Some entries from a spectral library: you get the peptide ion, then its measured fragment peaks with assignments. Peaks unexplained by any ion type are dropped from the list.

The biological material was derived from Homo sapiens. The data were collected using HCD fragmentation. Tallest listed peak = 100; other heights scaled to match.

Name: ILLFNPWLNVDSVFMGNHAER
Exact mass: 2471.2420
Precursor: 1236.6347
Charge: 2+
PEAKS
120.082,10 (imm(F))
159.092,10 (imm(W))
175.120,17 (y1+)
199.181,37 (a2+)
227.176,100 (b2+)
233.166,14 (LF-CO internal)
256.146,22 (PW-CO internal)
261.161,16 (LF internal)
262.119,20 (FN internal)
284.141,35 (PW internal)
304.164,11 (y2+)
340.261,48 (b3+)
374.245,15 (LLF internal)
375.203,55 (y3+)
397.226,22 (PWL internal)
398.183,15 (NPW internal)
459.336,10 (a4+)
487.331,8 (b4+)
488.286,25 (LLFN internal)
511.267,21 (NPWL internal)
512.261,29 (y4+)
573.376,8 (a5+)
584.346,27 (b5-NH3+)
601.374,16 (b5+)
610.339,15 (PWLNV internal)
626.299,11 (y5+)
681.403,8 (b6-NH3+)
683.324,56 (y6+)
725.368,12 (PWLNVD internal)
814.365,37 (y7+)
867.479,19 (b7-NH3+)
884.505,11 (b7+)
927.940,15 (y16-NH3++)
936.449,60 (y16++)
961.434,72 (y8+)
984.952,8 (y17-NH3++)
993.466,12 (y17++)
1060.502,17 (y9+)
1147.535,65 (y10+)
1228.129,17 (precursor-NH3++)
1262.563,71 (y11+)
1361.630,35 (y12+)
1458.649,13 (y13-NH3+)
1475.675,96 (y13+)
1588.759,45 (y14+)
1774.825,14 (y15+)
1871.892,80 (y16+)
1985.942,10 (y17+)
Confidence: 0.99

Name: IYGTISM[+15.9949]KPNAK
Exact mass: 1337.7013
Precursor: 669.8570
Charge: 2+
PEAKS
129.103,24 (y1-H2O+)
130.087,4 (y1-NH3+)
136.077,49 (imm(Y))
147.114,4 (y1+)
249.160,100 (a2+)
277.156,26 (b2+)
304.131,6 (YGT-H2O internal)
322.142,6 (YGT internal)
334.174,6 (b3+)
417.215,13 (b4-H2O+)
429.246,50 (y4+)
499.789,15 (y10-CH4SO++)
503.274,9 (y9++)
522.784,7 (y10-H2O++)
531.786,28 (y10++)
557.339,25 (y5+)
581.318,10 (y11-CH4SO++)
613.319,35 (y11++)
637.862,28 (precursor-CH4SO++)
704.385,8 (y6+)
727.414,13 (y7-CH4SO+)
791.413,61 (y7+)
904.498,22 (y8+)
998.570,34 (y10-CH4SO+)
1044.556,9 (y10-H2O+)
1062.572,62 (y10+)
1225.646,10 (y11+)
Confidence: 0.99

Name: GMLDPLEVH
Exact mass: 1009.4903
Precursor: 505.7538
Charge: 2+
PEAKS
102.055,5 (imm(E))
104.053,7 (imm(M))
110.072,31 (imm(H))
156.077,73 (y1+)
161.074,93 (a2+)
183.150,18 (PL-CO internal)
189.069,81 (b2+)
201.124,30 (LD-CO internal)
211.144,21 (PL internal)
215.139,6 (LE-CO internal)
229.119,27 (LD internal)
237.135,5 (y2-H2O+)
243.134,5 (LE internal)
255.145,45 (y2+)
297.666,57 (y5++)
302.152,11 (b3+)
326.171,8 (LDP internal)
340.187,46 (PLE internal)
342.201,4 (LEV internal)
360.158,5 (MLD internal)
366.178,11 (y3-H2O+)
384.188,18 (y3+)
417.181,5 (b4+)
439.256,41 (LDPL internal)
455.214,21 (DPLE internal)
497.271,12 (y4+)
576.312,6 (y5-H2O+)
594.325,100 (y5+)
691.336,3 (y6-H2O+)
709.355,24 (y6+)
822.430,12 (y7+)
Confidence: 0.99

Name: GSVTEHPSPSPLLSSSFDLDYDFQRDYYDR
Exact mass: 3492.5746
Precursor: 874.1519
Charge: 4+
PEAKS
110.072,24 (imm(H))
120.081,37 (imm(F))
136.076,18 (imm(Y))
158.092,8 (y1-NH3+)
167.081,7 (PS-H2O internal)
173.128,9 (VT-CO internal)
175.119,97 (y1+)
183.149,48 (PL-CO internal)
185.092,14 (PS internal)
201.123,18 (VT internal)
211.144,40 (PL internal)
226.118,13 (b3-H2O+)
235.118,9 (HP internal)
263.103,9 (FD internal)
273.119,7 (y2-NH3+)
324.228,8 (PLL internal)
350.134,14 (SFD internal)
368.156,12 (TEH internal)
529.748,24 (b11-H2O++)
538.754,22 (b11++)
581.767,69 (y8++)
583.282,24 (a6+)
586.289,9 (b12-H2O++)
593.269,8 (b6-H2O+)
611.278,44 (b6+)
616.272,60 (y4+)
651.837,7 (b13++)
720.811,100 (y10++)
731.294,11 (y5+)
777.353,8 (b8-H2O+)
778.328,22 (y11++)
795.361,18 (b8+)
826.357,8 (y12-NH3++)
834.867,67 (y12++)
892.383,32 (y13++)
961.438,57 (b10-H2O+)
965.914,31 (y14++)
979.446,52 (b10+)
1009.432,46 (y15++)
1052.950,38 (y16++)
1087.459,9 (y17-H2O++)
1096.464,82 (y17++)
1153.008,28 (y18++)
1161.585,14 (a12+)
1189.585,50 (b12+)
1260.535,7 (y9-NH3+)
1302.664,8 (b13+)
Confidence: 0.99